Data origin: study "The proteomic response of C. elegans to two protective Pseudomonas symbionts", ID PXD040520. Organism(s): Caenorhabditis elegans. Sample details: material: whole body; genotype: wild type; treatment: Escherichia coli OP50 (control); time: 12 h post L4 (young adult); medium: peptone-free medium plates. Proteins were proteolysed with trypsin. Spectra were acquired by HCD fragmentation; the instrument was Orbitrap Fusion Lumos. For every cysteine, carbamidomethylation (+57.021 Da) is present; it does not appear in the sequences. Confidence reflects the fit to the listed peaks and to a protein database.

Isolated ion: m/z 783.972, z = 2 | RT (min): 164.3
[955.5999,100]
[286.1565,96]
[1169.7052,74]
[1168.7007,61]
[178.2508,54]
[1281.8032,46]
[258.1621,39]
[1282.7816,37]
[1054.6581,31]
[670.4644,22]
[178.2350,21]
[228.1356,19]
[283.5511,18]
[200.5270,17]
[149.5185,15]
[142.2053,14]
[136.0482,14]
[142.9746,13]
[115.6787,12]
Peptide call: VWINVGDIILVGLR - good
Calculated monoisotopic mass: 1565.9293 Da
Bonds covered: 5 of 13
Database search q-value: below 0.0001
Source protein: Eukaryotic translation initiation factor 4C (eif-1.a, Q9TXU7)
Organism: Caenorhabditis elegans
Measured neutral mass: 1565.929 Da
Order taken from the database: V1-W2, G6-I8, I9-R14
Explained peaks:
| m/z | ion |
|---|---|
| 228.1356 | int. IN |
| 258.1621 | a2 |
| 286.1565 | b2 |
| 670.4644 | y6 |
| 955.5999 | y9 |
| 1054.6581 | y10 |
| 1168.7007 | y11 |
| 1169.7052 | y11 13C |
| 1281.8032 | y12 |